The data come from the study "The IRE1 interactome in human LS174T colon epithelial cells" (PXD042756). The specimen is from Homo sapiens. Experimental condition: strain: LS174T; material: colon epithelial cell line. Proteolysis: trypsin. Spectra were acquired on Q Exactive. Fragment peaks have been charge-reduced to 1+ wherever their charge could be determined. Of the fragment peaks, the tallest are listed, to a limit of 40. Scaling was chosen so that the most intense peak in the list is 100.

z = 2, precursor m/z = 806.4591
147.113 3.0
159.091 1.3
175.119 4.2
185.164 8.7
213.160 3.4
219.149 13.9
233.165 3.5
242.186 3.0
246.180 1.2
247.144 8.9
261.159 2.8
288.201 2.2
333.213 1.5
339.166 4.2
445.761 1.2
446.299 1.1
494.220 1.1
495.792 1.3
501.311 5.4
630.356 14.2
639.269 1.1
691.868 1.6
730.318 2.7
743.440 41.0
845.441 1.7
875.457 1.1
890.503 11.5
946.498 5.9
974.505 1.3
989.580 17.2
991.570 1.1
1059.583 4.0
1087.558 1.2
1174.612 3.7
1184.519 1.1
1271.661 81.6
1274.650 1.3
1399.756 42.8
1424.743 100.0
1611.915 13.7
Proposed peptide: VIKPDIANWELSVK 99%
PTMs: none; Precursor error: +0.3 ppm; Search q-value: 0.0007; Protein match: Propionyl-CoA carboxylase alpha chain, mitochondrial (PCCA, P05165); Observed mass: 1610.904 Da
What each peak is:
y1	147.113
y2	246.180
y3	333.213
y4	446.299
y7	875.457
y8	946.498
y9	1059.583
y10	1174.612
y11	1271.661
y12	1399.756
b2	213.160
y12-NH3++	691.868
a2	185.164
parent	1611.915
imm. W	159.091